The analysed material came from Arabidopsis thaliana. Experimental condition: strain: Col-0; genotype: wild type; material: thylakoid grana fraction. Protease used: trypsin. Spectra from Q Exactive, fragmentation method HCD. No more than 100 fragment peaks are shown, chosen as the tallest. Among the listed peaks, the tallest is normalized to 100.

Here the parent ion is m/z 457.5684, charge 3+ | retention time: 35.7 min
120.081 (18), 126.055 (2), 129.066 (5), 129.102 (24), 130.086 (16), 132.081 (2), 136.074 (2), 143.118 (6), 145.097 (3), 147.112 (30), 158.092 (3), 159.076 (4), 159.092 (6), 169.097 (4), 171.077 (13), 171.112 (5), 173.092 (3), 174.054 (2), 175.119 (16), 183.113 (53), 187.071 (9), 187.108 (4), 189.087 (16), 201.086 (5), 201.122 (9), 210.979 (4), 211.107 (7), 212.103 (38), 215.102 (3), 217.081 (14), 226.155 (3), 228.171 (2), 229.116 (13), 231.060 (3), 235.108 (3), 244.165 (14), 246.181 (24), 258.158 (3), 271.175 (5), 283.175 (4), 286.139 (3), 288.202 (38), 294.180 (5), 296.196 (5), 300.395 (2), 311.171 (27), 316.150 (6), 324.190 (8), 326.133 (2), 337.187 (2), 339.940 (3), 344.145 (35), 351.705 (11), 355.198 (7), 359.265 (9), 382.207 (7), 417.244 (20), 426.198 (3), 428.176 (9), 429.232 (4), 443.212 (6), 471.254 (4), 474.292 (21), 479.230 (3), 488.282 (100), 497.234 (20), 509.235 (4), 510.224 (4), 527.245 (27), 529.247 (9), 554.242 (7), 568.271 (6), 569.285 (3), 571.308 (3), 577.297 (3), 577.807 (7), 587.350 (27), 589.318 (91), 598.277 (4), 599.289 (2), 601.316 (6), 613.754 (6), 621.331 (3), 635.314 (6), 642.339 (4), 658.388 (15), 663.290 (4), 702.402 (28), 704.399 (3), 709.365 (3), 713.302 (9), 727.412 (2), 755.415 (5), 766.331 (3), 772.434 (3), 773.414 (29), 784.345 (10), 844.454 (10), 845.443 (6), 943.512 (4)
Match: TDPNVADAVAELR, high
Mods: none
Monoisotopic mass: 1369.6838 Da
Intensity explained: 40%
Bonds covered: 10 of 12
Order taken from the database: T1-D2, P3-N4
What each peak is: y1-NH3 = 158.092 | y1 = 175.119 | a2 = 189.087 | b2 = 217.081 | y2-NH3 = 271.175 | a3 = 286.139 | y2 = 288.202 | y5++ = 294.180 | int(PNV) = 311.171 | int(PNVA) = 382.207 | y3 = 417.244 | int(DPNV) = 426.198 | b4 = 428.176 | y4-NH3 = 471.254 | y4 = 488.282 | int(PNVAD) = 497.234 | b5-H2O = 509.235 | b5 = 527.245 | int(PNVADA) = 568.271 | y11++ = 577.807 | y5 = 587.350 | b6 = 598.277 | y6 = 658.388 | b7 = 713.302 | b8-H2O = 766.331 | y7 = 773.414 | b8 = 784.345 | y8 = 844.454 | y9 = 943.512